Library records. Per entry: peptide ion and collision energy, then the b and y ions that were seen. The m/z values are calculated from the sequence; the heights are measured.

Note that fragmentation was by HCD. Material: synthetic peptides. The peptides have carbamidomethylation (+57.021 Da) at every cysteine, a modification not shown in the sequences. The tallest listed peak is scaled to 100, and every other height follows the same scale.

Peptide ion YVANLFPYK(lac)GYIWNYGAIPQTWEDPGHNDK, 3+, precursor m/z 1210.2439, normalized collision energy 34
[147.113, 2] (y1)|[262.140, 1] (y2)|[263.139, 16] (b2)|
[334.176, 8] (b3)|[376.183, 6] (y3)|[448.219, 8] (b4)|
[513.242, 8] (y4)|[561.303, 11] (b5)|[570.263, 3] (y5)|
[667.316, 100] (y6)|[708.372, 4] (b6)|[712.315, 5] (y12^2)|
[782.343, 9] (y7)|[911.385, 5] (y8)|[1097.465, 6] (y9)|
[1198.512, 8] (y10)|[1423.624, 39] (y12)|[1501.773, 2] (b12)|
[1536.708, 3] (y13)|[1664.766, 3] (y15)|[1827.830, 2] (y16)

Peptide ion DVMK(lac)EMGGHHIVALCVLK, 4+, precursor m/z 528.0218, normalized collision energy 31
[147.113, 67] (y1)|[215.103, 100] (b2)|[260.197, 50] (y2)|
[346.143, 9] (b3)|[352.212, 7] (y6^2)|[353.153, 4] (b9^3)|
[359.265, 12] (y3)|[397.234, 4] (y10^3)|[546.259, 13] (b4)|
[597.755, 6] (b10^2)|[623.858, 17] (y11^2)|[632.328, 6] (y16^3)|
[652.369, 15] (y12^2)|[703.831, 9] (b12^2)|[739.350, 16] (b13^2)|
[981.984, 1] (b17^2)

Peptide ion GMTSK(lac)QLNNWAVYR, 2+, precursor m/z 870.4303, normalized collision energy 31
[175.119, 100] (y1)|[189.069, 25] (b2)|[290.117, 25] (b3)|
[338.182, 58] (y2)|[377.149, 6] (b4)|[437.251, 33] (y3)|
[508.288, 64] (y4)|[577.265, 4] (b5)|[682.359, 14] (y10^2)|
[694.367, 23] (y5)|[705.324, 3] (b6)|[776.399, 1] (y12^2)|
[783.375, 6] (b13^2)|[808.410, 46] (y6)|[818.408, 4] (b7)|
[922.453, 76] (y7)|[932.451, 7] (b8)|[1035.537, 91] (y8)|
[1046.494, 4] (b9)|[1163.596, 82] (y9)|[1363.712, 19] (y10)|
[1402.678, 6] (b12)|[1450.744, 20] (y11)|[1551.791, 2] (y12)

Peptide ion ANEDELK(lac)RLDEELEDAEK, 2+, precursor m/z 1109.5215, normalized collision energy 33
[147.113, 100] (y1)|[276.155, 45] (y2)|[315.130, 17] (b3)|
[347.193, 96] (y3)|[430.157, 15] (b4)|[462.219, 72] (y4)|
[591.262, 36] (y5)|[693.331, 20] (b11^2)|[704.346, 29] (y6)|
[894.947, 15] (y14^2)|[962.431, 40] (y8)|[1028.501, 38] (b8)|
[1141.585, 28] (b9)|[1256.612, 79] (b10)|[1385.654, 22] (b11)|
[1514.697, 56] (b12)|[1756.824, 19] (b14)|[1871.850, 53] (b15)

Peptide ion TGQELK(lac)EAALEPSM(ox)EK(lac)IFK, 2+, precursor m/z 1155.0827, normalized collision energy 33
[147.113, 28] (y1)|[287.135, 22] (b3)|[416.178, 35] (b4)|
[529.262, 26] (b5)|[1067.544, 100] (y8)|[1196.587, 29] (y9)|
[1309.671, 30] (y10)|[1380.708, 29] (y11)|[1451.745, 28] (y12)|
[1580.788, 26] (y13)

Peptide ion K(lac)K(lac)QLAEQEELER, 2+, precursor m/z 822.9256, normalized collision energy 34
[175.119, 77] (y1)|[304.162, 10] (y2)|[401.239, 63] (b2)|
[417.246, 10] (y3)|[529.298, 43] (b3)|[546.288, 6] (y4)|
[642.382, 7] (b4)|[675.331, 8] (y5)|[803.389, 30] (y6)|
[932.432, 35] (y7)|[1003.469, 100] (y8)|[1116.553, 92] (y9)|
[1228.606, 26] (b9)|[1244.612, 99] (y10)|[1444.728, 17] (y11)